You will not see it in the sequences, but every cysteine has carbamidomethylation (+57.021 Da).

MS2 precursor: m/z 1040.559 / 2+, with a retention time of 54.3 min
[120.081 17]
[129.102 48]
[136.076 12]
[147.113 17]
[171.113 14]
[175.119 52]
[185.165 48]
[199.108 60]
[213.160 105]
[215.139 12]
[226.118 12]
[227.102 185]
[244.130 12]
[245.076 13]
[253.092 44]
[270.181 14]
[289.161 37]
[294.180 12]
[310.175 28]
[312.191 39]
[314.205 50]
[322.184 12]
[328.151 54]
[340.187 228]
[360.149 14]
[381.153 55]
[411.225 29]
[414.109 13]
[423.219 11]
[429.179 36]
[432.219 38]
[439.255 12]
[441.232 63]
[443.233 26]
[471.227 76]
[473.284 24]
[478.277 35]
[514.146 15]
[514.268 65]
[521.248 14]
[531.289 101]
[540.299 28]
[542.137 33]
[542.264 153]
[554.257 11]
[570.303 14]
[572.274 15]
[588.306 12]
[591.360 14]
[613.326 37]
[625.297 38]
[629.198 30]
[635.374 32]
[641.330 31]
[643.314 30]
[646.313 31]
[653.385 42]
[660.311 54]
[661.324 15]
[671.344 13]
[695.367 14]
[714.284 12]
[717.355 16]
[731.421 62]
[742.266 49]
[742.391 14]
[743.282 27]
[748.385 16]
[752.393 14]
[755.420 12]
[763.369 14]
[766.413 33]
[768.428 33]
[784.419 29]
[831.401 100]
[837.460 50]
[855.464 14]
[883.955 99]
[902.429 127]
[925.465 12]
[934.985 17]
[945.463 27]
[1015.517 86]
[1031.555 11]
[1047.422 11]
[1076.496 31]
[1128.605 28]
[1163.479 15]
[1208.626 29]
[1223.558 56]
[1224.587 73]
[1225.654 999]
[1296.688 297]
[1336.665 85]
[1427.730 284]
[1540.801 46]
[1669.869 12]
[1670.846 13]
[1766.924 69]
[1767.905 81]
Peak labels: 171.113 internal-TP-CO; 175.119 y1; 185.165 a2; 199.108 internal-TP; 213.160 b2; 215.139 internal-LT; 227.102 internal-PE; 294.180 internal-LTP-H2O; 312.191 internal-LTP; 314.205 b3; 328.151 internal-TPE; 340.187 internal-PEI; 432.219 y3; 441.232 internal-LTPE; 471.227 internal-PEIM; 514.268 y4-NH3; 531.289 y4; 540.299 b5; 542.264 internal-PEIMA; 613.326 y11^2; 635.374 b6-H2O; 646.313 y5; 653.385 b6; 717.355 y6; 766.413 b7-H2O; 784.419 b7; 831.401 y7; 837.460 b8-H2O; 855.464 b8; 883.955 y16^2; 902.429 y8; 925.465 y17-H2O^2; 1015.517 y9; 1031.555 parent-H2O^2; 1128.605 y10; 1208.626 y11-NH3; 1225.654 y11; 1296.688 y12; 1427.730 y13; 1540.801 y14; 1669.869 y15; 1766.924 y16
Hits:
* VLTPEIMAPILANADVQER - 99%
Mods: none
Chemical formula: C91H154N24O29S
Protein: Proteasomal ubiquitin receptor ADRM1 (ADRM1, Q16186)
Residues: 291-309
Taxon: Homo sapiens
Measured neutral mass: 2079.103 Da

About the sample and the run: Species of origin: Homo sapiens. Peptides were fragmented with HCD.